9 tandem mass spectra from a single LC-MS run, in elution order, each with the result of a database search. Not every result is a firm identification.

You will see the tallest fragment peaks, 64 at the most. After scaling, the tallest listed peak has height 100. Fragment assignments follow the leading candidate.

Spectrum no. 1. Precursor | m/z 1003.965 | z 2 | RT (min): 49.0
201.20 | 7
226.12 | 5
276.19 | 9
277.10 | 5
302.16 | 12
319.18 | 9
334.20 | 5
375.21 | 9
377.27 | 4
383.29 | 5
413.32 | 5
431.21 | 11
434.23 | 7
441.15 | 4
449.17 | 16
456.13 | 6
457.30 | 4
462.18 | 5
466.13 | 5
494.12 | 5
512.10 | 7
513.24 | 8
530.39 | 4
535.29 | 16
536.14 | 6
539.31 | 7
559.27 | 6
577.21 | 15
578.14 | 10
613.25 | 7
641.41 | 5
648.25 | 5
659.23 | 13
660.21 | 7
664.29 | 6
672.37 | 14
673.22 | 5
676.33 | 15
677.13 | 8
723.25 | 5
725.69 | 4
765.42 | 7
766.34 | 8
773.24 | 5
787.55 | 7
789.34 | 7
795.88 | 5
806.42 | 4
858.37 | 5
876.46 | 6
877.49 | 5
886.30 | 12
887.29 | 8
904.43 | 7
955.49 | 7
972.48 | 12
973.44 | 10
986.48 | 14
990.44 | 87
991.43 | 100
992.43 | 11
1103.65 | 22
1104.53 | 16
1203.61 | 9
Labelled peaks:
y3-NH3: 302.16
y3: 319.18
b4-H2O: 383.29
y4: 434.23
b5-H2O: 512.10
b5-NH3: 513.24
b5: 530.39
y5: 535.29
y5 isotope: 536.14
b6-H2O: 659.23
y6: 664.29
y7: 765.42
b8-H2O: 886.30
b8: 904.43
y9-H2O: 972.48
y9: 990.44
y10: 1103.65
y10 isotope: 1104.53
Possible identities:
1. EVN(deam)GEM(ox)QVIPQTETDTAK - secure
Modified residues: deamidation on N3 and oxidation on M6
Theoretical neutral mass: 2005.9150 Da
Matched intensity: 37%
Backbone bonds with an ion: 8 of 17

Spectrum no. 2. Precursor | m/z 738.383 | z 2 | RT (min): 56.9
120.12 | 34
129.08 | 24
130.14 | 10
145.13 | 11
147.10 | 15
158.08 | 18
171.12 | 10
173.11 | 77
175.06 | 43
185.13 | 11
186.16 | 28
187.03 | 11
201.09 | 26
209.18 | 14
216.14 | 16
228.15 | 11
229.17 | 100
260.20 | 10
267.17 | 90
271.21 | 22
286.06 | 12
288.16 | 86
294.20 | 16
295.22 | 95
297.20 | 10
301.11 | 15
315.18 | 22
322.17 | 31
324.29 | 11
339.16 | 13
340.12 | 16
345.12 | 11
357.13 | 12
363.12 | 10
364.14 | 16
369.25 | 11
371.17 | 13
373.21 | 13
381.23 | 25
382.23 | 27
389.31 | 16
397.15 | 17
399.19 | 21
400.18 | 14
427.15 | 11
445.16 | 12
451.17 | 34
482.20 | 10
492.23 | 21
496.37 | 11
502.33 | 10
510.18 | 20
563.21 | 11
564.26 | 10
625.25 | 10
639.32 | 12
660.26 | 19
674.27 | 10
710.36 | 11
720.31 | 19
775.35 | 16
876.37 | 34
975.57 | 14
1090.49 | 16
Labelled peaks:
y1-H2O: 129.08
y1: 147.10
a2: 173.11
b2: 201.09
y2: 260.20
b3-H2O: 297.20
b3: 315.18
y3-H2O: 371.17
y3: 389.31
y4: 502.33
y6: 660.26
y7: 775.35
y8: 876.37
y9: 975.57
y10: 1090.49
Possible identities:
1. SINADVTN(deam)SAIELK - secure
Modified residues: deamidation on N8
Theoretical neutral mass: 1474.7515 Da
Matched intensity: 23%
Backbone bonds with an ion: 11 of 13
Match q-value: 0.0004

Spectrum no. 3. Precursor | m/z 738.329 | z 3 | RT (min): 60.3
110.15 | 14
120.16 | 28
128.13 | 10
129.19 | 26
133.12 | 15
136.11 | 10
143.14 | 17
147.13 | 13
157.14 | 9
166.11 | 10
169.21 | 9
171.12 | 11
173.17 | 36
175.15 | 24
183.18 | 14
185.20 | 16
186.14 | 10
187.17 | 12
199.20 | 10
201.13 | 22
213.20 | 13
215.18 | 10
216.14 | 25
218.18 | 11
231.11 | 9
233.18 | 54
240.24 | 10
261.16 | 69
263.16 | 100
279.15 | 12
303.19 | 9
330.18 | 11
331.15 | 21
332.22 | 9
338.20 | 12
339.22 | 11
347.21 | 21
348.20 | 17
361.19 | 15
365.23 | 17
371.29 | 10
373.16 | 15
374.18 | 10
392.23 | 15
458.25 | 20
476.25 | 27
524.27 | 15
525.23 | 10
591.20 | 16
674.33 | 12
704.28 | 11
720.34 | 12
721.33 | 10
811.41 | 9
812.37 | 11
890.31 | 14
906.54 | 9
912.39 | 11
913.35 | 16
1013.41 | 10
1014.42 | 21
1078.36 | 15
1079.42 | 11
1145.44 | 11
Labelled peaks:
Imm-F: 120.16
y1-H2O: 157.14
a2: 173.17
y1: 175.15
b2: 201.13
b3: 330.18
y3: 361.19
y4-H2O: 458.25
y4: 476.25
y5: 591.20
y6: 704.28
b15++: 811.41
y8: 890.31
y16++: 913.35
y10: 1078.36
y10 isotope: 1079.42
Possible identities:
1. VTEGEDDKFIGMGEIDDEGR with an M+1 precursor - uncertain
2. VTEGDDEKFIGMGEIDDEGR with an M+1 precursor - outside chance
More than one sequence is compatible with the scan.

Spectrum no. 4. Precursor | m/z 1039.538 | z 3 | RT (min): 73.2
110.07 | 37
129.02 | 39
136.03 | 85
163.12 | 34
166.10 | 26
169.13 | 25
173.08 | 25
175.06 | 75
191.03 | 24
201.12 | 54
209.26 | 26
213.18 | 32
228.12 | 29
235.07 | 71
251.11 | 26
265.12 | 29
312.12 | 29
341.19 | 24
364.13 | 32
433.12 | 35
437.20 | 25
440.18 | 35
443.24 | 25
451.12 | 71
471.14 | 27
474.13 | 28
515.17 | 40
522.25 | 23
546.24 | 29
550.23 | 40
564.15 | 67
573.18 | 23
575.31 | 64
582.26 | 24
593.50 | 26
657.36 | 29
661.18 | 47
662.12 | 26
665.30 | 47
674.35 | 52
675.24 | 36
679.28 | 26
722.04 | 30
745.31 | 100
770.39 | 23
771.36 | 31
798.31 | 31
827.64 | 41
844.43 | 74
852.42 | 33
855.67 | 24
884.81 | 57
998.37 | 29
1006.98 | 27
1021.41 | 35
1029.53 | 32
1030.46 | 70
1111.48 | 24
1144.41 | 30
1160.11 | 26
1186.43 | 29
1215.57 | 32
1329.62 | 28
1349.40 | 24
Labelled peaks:
Imm-H: 110.07
Imm-Y: 136.03
a2: 173.08
y1: 175.06
b2: 201.12
y3++: 209.26
b3: 364.13
a4: 437.20
y4: 474.13
y5: 575.31
y6-NH3: 657.36
y12++: 665.30
y6: 674.35
y13++: 722.04
y7: 745.31
a7: 770.39
y14++: 771.36
b7: 798.31
y8: 844.43
y23+++: 852.42
y16++ or y24+++: 884.81
y9: 1029.53
y21++: 1160.11
b11: 1186.43
y11: 1215.57
y12: 1329.62
b12: 1349.40
Possible identities:
1. AEYTPHVDTGDYIIVLNADK(cam)VAVTGNKR - favoured

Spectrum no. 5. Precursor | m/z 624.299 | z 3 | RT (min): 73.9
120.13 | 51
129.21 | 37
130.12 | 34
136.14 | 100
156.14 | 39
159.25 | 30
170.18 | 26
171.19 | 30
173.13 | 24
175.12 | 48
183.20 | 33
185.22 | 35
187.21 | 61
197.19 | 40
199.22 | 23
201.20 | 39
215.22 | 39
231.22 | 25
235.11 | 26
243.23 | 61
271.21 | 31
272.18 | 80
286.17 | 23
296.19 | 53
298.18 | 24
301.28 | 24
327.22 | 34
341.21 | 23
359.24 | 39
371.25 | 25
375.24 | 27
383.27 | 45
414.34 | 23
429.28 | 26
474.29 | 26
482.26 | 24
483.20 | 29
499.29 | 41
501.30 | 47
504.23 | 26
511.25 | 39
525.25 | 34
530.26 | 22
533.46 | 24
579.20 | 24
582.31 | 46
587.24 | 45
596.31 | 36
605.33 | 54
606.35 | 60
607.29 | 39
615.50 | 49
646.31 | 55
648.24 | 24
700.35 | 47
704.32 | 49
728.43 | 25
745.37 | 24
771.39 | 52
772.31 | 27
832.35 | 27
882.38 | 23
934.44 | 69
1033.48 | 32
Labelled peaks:
Imm-F: 120.13
Imm-Y: 136.14
y1: 175.12
a2: 243.23
b2: 271.21
y2: 272.18
y3: 371.25
y4-NH3: 482.26
b4-H2O: 483.20
y4: 499.29
b4: 501.30
b8-H2O++: 511.25
y5: 646.31
b5: 648.24
y6-NH3: 728.43
y6: 745.37
y7: 832.35
Possible identities:
1. (+26)-LMTEFNYNSVM(ox)QVPR - probable
Modified residues: an acetaldehyde adduct on the N-terminus and oxidation on M11
Theoretical neutral mass: 1869.8753 Da
Matched intensity: 30%
Backbone bonds with an ion: 10 of 14
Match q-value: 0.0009

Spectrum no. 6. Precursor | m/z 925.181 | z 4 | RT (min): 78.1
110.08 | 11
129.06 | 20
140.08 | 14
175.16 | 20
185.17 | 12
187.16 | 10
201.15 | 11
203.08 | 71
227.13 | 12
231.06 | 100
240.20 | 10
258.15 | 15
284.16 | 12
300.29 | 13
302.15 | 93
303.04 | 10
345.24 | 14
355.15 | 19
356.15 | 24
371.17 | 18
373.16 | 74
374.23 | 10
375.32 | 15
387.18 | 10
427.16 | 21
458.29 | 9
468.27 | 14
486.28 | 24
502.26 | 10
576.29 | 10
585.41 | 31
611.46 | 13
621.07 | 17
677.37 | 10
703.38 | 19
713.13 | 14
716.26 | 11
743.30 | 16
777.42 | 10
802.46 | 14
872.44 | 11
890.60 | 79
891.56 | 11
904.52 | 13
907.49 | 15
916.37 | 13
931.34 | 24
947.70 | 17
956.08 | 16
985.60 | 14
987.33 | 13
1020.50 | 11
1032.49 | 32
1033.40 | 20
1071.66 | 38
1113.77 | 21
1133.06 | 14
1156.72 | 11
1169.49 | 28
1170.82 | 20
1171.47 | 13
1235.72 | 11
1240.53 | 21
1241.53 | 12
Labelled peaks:
Imm-H: 110.08
y1: 175.16
a2: 203.08
b2: 231.06
b3-H2O: 284.16
b3: 302.15
b4-H2O: 355.15
b4: 373.16
b4 isotope: 374.23
y3: 375.32
b5-H2O: 468.27
b5 or y4-H2O: 486.28
y10++: 585.41
y12++: 677.37
y6: 703.38
b8: 743.30
y14++: 777.42
y7: 802.46
y16++: 890.60
y8: 931.34
y17++: 956.08
b10: 987.33
y18++: 1020.50
y9: 1032.49
y9 isotope: 1033.40
y29+++: 1071.66
y20++: 1113.77
y10: 1169.49
y21++: 1171.47
y22++: 1235.72
y11: 1240.53
y11 isotope: 1241.53
Possible identities:
1. TEAAIDAADEKIEN(deam)GEEMPEEAIAHTEVAQESIR - probable
Modified residues: deamidation on N14
Theoretical neutral mass: 3696.6949 Da
Matched intensity: 67%
Backbone bonds with an ion: 22 of 33
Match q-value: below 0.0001

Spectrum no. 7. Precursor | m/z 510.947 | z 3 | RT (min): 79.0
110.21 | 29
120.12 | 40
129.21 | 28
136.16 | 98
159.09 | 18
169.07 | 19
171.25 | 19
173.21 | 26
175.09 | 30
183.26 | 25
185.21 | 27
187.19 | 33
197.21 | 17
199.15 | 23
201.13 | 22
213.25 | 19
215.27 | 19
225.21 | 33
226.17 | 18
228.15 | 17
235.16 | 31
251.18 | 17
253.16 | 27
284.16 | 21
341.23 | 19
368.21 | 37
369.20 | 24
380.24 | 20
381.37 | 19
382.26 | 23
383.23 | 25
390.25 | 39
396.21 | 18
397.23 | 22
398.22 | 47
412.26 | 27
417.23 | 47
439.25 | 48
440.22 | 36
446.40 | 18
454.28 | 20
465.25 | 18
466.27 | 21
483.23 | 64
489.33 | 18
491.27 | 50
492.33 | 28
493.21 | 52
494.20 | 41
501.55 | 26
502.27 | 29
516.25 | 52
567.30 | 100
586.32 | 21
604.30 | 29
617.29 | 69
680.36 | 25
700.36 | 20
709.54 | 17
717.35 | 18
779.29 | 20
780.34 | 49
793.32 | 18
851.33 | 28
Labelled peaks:
Imm-Y: 136.16
y1: 175.09
a2: 225.21
b2-H2O: 235.16
b2: 253.16
b3: 368.21
y3: 417.23
b4: 439.25
y8++: 483.23
y4: 516.25
b6: 567.30
y5: 617.29
b7: 680.36
y6: 780.34
y7: 851.33
Possible identities:
1. (+26)-LLDAAGIAYTVNQR - probable
Modified residues: an acetaldehyde adduct on the N-terminus
Theoretical neutral mass: 1529.8202 Da
Matched intensity: 38%
Backbone bonds with an ion: 10 of 13
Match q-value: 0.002

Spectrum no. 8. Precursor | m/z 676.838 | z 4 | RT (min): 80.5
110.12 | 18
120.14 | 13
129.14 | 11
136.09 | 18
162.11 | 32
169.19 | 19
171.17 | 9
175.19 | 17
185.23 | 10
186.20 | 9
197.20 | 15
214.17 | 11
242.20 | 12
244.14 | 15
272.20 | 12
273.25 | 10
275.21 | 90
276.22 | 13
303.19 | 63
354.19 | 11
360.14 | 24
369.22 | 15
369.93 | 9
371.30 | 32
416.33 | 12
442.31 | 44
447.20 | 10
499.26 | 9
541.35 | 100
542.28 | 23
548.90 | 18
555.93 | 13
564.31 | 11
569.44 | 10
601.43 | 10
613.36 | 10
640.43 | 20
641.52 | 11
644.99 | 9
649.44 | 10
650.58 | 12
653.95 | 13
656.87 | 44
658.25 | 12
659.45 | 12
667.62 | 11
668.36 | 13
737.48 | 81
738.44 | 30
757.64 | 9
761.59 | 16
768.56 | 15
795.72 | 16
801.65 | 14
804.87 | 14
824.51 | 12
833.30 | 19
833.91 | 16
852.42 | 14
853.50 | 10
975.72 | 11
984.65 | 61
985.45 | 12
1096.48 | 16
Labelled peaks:
Imm-H: 110.12
Imm-F: 120.14
Imm-Y: 136.09
y1: 175.19
a2: 275.21
b2: 303.19
y3-NH3: 354.19
y7++: 369.22
y3: 371.30
b3: 416.33
y4: 442.31
y5: 541.35
y5 isotope: 542.28
y10++: 548.90
y6: 640.43
y6 isotope: 641.52
b16+++: 656.87
y7: 737.48
y7 isotope: 738.44
b12++: 761.59
y14++: 768.56
b13++: 804.87
y8: 852.42
b16++: 984.65
y10: 1096.48
Possible identities:
1. (+26)-IYIQNVDHC(cam)NTHSPFDPVVAPVR - favoured

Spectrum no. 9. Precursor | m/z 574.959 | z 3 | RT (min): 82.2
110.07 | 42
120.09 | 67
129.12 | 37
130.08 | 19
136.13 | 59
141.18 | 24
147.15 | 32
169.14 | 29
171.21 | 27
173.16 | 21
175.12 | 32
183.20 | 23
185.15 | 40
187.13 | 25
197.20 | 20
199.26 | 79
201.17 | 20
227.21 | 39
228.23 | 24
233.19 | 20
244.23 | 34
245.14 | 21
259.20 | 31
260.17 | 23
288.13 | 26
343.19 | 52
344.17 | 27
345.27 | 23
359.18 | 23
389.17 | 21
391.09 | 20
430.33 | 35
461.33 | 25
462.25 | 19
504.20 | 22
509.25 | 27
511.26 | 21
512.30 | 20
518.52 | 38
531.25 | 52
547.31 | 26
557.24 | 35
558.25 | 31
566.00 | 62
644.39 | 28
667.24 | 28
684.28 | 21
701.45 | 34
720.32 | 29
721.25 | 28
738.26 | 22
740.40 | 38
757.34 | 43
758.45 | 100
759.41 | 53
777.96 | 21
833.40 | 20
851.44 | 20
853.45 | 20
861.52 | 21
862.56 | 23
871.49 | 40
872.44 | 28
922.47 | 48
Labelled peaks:
y1-H2O: 129.12
Imm-Y: 136.13
y1: 147.15
y3: 343.19
y4: 430.33
b4: 509.25
b9++: 511.26
y5: 531.25
y6: 644.39
y7: 701.45
b6-H2O: 720.32
b6: 738.26
y8: 758.45
y8 isotope: 759.41
b7-H2O: 833.40
b7: 851.44
y9: 871.49
y9 isotope: 872.44
Possible identities:
1. DDYDQTLLGGLTSPVK with an M+1 precursor - secure
Modified residues: none
Theoretical neutral mass: 1720.8519 Da
Matched intensity: 33%
Backbone bonds with an ion: 10 of 15
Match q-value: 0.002

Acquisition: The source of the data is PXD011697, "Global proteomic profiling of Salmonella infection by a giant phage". Sample source (organism): Salmonella phage SPN3US. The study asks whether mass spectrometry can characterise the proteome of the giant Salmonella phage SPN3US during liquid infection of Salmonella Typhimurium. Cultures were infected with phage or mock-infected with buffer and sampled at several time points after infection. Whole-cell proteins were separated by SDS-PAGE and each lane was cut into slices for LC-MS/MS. The sample: material: cells; medium: M9CA medium with glucose. Digested with trypsin. Instrument: Orbitrap Fusion Lumos. Fragment tolerance: 0.5 m/z.